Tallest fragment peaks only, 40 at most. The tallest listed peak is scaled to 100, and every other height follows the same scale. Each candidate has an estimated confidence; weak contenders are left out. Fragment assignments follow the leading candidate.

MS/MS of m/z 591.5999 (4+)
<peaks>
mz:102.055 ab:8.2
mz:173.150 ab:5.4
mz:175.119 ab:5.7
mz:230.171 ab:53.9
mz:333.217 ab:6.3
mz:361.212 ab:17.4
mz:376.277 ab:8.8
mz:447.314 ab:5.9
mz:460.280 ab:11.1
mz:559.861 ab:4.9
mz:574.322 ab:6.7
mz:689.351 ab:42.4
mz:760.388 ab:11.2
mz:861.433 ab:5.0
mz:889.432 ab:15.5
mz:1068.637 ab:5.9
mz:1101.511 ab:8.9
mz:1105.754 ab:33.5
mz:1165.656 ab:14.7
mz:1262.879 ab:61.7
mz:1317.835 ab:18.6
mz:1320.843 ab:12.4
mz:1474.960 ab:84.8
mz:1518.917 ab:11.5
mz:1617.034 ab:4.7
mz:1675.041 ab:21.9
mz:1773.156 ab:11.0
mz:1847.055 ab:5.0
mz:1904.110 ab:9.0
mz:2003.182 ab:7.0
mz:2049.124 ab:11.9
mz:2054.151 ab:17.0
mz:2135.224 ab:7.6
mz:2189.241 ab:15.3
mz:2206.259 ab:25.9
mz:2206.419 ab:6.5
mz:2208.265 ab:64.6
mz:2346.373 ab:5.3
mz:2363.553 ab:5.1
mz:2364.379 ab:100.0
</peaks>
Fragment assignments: 376.277 = y1; 447.314 = y2; 1262.879 = y5; 1474.960 = y7; 1675.041 = y9; 1904.110 = y11; 2003.182 = y12; 361.212 = b1; 460.280 = b2; 574.322 = b3; 689.351 = b4; 760.388 = b5; 889.432 = b6; 1101.511 = b8; 333.217 = a1; 861.433 = a6; 102.055 = E immonium; 230.171 = tag ion
Peptide candidates:
1. [TMT6plex]-MVNDAEPDTK[TMT6plex]K[TMT6plex]AK[TMT6plex] | confident, 99%
Theoretical neutral mass: 2362.3702 Da | Precursor error: +0.1 ppm | Matched intensity: 50% | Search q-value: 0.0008 | Protein's organism: Homo sapiens | Precursor neutral mass: 2362.370 Da

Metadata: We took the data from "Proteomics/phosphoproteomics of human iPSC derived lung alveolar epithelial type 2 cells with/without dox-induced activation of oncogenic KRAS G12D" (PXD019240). organism=Homo sapiens. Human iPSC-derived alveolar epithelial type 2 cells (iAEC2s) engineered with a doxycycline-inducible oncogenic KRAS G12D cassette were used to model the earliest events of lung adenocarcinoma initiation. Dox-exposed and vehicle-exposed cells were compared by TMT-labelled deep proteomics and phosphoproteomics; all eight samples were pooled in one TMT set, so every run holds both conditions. Experimental condition: strain: iPSC line with NKX2-1 GFP and SFTPC tdTomato reporters; material: iPSC-derived alveolar epithelial type 2 cells; genotype: doxycycline-inducible KRAS G12D in AAVS1; extract: whole proteome; tmt mix: doxycycline vs vehicle. The protease here was trypsin. What were the spectra measured on? Q Exactive HF-X. The software merged each recognised isotope cluster into one peak at charge 1.